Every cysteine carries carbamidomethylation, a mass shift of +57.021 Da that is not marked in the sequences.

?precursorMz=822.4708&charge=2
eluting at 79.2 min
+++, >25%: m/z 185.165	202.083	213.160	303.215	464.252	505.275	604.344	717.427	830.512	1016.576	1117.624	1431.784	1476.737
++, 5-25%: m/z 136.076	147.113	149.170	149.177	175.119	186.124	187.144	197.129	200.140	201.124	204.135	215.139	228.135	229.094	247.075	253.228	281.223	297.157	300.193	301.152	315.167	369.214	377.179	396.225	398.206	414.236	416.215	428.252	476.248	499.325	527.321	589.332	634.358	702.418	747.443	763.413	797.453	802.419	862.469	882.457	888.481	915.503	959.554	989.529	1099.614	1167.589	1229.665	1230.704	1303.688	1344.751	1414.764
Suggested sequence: LVSNLTGEILVSDRK (confident, 99%)
Modifications: none; Formula: C71H126N20O24; Monoisotopic mass: 1642.9254 Da; Species: Fusobacterium nucleatum; Observed mass: 1642.927 Da; Residues whose order the peaks leave open: L1-V2, S12-D13
Identified fragments:
- 147.11: y1
- 185.17: a2
- 187.14: internal LT-CO
- 197.13: internal LT-H2O
- 200.14: internal NL-CO
- 202.08: internal SN
- 213.16: b2
- 215.14: internal LT
- 228.14: internal NL
- 297.16: internal SNL-H2O
- 300.19: b3
- 301.15: internal VSN
- 303.22: y2
- 315.17: internal SNL
- 396.23: b4-H2O
- 414.24: b4
- 416.22: internal SNLT
- 499.33: a5
- 505.28: y4
- 527.32: b5
- 604.34: y5
- 717.43: y6
- 830.51: y7
- 959.55: y8
- 1016.58: y9
- 1099.61: y10-H2O
- 1117.62: y10
- 1230.70: y11
- 1344.75: y12
- 1414.76: y13-NH3
- 1431.78: y13

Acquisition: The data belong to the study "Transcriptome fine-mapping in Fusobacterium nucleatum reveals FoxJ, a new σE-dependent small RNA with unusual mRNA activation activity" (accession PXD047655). The sample was taken from Fusobacterium nucleatum subsp. nucleatum ATCC 23726. Experimental condition: strain: ATCC 23726; material: cells; genome: NZ_CP028109.1. enzyme=trypsin. MS2 spectra: HCD, acquired on Orbitrap Fusion.